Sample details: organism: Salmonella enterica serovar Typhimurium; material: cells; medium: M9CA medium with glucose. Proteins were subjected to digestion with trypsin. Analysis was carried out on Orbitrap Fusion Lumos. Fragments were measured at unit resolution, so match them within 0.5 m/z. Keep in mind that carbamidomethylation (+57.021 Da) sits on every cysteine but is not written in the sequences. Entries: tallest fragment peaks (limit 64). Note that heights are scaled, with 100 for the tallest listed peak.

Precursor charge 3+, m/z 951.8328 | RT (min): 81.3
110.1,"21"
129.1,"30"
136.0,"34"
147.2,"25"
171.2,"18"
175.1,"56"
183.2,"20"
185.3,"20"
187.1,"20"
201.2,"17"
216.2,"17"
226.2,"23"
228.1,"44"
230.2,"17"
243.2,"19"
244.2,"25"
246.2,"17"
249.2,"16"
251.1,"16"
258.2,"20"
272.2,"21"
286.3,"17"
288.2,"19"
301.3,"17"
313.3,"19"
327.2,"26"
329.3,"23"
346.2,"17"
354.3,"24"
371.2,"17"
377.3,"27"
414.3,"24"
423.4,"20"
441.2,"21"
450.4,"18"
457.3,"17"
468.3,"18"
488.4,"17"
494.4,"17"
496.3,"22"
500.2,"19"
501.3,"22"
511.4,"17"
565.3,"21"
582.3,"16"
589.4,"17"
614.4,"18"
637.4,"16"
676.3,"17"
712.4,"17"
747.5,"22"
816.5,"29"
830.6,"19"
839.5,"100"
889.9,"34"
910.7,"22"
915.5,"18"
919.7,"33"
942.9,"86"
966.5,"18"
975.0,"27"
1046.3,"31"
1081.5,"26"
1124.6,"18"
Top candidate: YSLSQLAAAGLTPQQSLGNHQEASLLR
Estimated probability: 0.45
Alternatives: YSISQLAAAGLTPQQSLGNHQEASLLR (confidence 0.45)
Leucine and isoleucine cannot be told apart here.
Neutral mass: 2852.477 Da
Matched peaks, assuming the first:
- immonium H, 110.1
- immonium Y, 136.0
- y1, 175.1
- y3++, 201.2
- b2, 251.1
- y2, 288.2
- b3-H2O, 346.2
- y4, 488.4
- b13++, 637.4
- y7, 816.5
- y15++, 839.5
- y16++, 889.9
- y18++, 975.0
- y20++, 1046.3
- y21++, 1081.5
- y10, 1124.6